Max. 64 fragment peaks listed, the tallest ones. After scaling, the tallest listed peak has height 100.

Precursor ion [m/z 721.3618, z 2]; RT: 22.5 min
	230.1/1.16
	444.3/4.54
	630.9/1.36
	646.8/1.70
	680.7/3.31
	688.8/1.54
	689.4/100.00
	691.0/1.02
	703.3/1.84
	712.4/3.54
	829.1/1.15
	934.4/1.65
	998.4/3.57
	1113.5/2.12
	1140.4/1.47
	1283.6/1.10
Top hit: [TMT6plex]-VDNGSGM[Oxidation]C[Carbamidomethyl]K[TMT6plex]
Chance of being right: 0.70
Interpreted peaks: y7 (998.4), y8 +D (1113.5), b2 +[TMT6plex]-VD (444.3), precursor-H2O++ (712.4)

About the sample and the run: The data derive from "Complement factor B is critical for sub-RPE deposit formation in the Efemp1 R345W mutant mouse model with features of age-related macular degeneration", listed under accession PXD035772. The sample derives from Mus musculus. Protein cleavage by trypsin. Data were collected with CID fragmentation on Orbitrap Fusion Lumos. Fragment tolerance: 0.5 m/z.